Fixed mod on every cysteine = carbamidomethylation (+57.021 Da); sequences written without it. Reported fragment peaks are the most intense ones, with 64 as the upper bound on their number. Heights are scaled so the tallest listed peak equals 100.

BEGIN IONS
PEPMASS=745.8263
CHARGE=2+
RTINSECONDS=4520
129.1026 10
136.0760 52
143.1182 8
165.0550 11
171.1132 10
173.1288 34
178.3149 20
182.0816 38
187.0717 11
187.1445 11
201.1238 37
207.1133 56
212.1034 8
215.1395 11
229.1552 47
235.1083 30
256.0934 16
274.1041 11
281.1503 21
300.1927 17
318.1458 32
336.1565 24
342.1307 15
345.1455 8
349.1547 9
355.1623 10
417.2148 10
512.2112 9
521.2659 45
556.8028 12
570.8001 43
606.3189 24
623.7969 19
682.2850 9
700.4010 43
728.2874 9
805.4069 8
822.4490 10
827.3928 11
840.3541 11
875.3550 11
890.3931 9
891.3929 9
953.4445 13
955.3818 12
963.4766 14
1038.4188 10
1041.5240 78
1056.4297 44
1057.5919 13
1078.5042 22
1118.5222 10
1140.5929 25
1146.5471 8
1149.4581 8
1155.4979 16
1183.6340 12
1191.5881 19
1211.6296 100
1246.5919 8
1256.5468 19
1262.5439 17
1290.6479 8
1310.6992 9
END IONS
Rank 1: SFTVTDGTHTDFY
Estimated probability: 99%
Mods: none | Chemical formula: C67H91N15O24 | Explained intensity: 30% | Bonds covered: 7 of 12 | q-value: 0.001 | From protein: FRAS1-related extracellular matrix protein 2 (FREM2, Q5SZK8) | Residues: 1617-1629 | Taxon: Homo sapiens | Stretches of unproven order: S1-F2, G7-T8, H9-F12
Ions assigned: 207.1133 a2 | 136.0760 immonium Y | 1056.4297 y9 | 182.0816 y1 | 318.1458 b3-H2O | 235.1083 b2 | 336.1565 b3 | 1256.5468 y11 | 256.0934 internal TDG-H2O | 1155.4979 y10 | 955.3818 y8 | 274.1041 internal TDG | 840.3541 y7 | 417.2148 b4-H2O | 1038.4188 y9-H2O | 682.2850 y5

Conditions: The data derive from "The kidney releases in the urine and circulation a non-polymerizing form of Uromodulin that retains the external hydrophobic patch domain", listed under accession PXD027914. The sample was taken from Homo sapiens. The sample: method: Orbitrap Fusion Lumos, chymotrypsin digest, EThcD. Proteins were proteolysed with chymotrypsin. The technique used to fragment the peptides was HCD.